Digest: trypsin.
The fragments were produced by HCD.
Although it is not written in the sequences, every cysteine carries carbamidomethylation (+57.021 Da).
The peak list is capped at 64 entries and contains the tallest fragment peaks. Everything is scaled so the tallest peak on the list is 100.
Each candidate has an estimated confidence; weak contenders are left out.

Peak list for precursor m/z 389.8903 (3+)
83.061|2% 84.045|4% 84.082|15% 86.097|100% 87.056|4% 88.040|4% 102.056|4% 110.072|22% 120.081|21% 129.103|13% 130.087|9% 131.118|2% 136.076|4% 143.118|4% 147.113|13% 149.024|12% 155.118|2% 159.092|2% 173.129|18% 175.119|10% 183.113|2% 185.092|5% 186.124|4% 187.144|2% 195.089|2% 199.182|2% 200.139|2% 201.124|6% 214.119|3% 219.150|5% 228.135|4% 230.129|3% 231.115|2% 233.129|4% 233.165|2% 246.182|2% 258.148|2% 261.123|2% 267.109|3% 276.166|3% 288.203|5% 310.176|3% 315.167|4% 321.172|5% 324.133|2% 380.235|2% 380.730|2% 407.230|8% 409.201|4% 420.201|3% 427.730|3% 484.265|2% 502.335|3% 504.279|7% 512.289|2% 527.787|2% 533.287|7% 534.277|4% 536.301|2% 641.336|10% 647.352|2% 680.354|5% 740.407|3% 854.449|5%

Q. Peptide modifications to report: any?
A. Negative.

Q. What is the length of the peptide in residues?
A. The peptide is 10 residues long.

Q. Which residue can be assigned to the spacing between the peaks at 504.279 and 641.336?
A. Peak-to-peak difference 137.057; matches histidine (H), residue mass 137.059.

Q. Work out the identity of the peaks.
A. 175.119 y1 | 288.203 y2 | 504.279 y4 | 641.336 y5 | 321.172 y5++ | 740.407 y6 | 854.449 y7 | 427.730 y7++ | 527.787 y9++ | 201.124 b2 | 183.113 b2-H2O | 647.352 b6-NH3 | 173.129 a2 | 186.124 int(NV-CO) | 200.139 int(IN-CO) | 214.119 int(NV) | 228.135 int(IN) | 315.167 int(SIN) | 84.045 imm. E-H2O | 86.097 imm. L/I | 87.056 imm. N | 102.056 imm. E | 110.072 imm. H

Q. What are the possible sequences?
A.
- LSINVHSELR (prob. 99%)

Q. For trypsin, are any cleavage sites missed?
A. No, none.

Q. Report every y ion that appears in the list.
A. y1, y2, y4, y5, y6, y7 and y9.